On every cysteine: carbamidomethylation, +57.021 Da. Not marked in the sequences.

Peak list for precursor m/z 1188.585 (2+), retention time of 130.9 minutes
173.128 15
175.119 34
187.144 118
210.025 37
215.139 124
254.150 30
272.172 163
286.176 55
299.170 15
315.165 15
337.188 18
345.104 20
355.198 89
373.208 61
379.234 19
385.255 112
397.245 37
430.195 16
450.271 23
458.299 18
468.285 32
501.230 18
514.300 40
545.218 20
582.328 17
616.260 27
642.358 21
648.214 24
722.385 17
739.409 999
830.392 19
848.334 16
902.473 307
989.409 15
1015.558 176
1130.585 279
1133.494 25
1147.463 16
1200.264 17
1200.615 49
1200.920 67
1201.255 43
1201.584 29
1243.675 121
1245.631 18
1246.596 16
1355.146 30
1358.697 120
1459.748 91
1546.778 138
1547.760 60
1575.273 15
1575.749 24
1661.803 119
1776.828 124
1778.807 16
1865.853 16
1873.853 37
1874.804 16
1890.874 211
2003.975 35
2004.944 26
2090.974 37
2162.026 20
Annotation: 175.119: y1, 272.172: y2, 385.255: y3, 514.300: y4, 642.358: y5, 739.409: y6, 902.473: y7, 1015.558: y8, 1130.585: y9, 1243.675: y10, 1358.697: y11, 1459.748: y12, 1546.778: y13, 1661.803: y14, 1776.828: y15, 1890.874: y16, 2090.974: y18, 2162.026: y19, 215.139: b2, 286.176: b3, 373.208: b4, 830.392: b8, 1133.494: b11, 722.385: y6-17, 1873.853: y16-17, 355.198: b4-18, 468.285: b5-18, 582.328: b6-18, 187.144: a2, 315.165: SLN internal, 345.104: NDD internal, 430.195: SLND internal
Interpretation: TLASLNDDSTDIDLYPQELPR
Certainty: 0.99
Elemental formula: C102H162N26O39 | Theoretical neutral mass: 2375.1492 Da | Share of listed intensity explained: 82% | Bonds covered: 19 of 20 | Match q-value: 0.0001

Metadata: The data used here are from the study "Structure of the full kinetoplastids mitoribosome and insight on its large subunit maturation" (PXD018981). The study covers Leishmania tarentolae and Trypanosoma cruzi cruzi. Peptides were generated by digestion with trypsin. Instrument of acquisition: Q Exactive.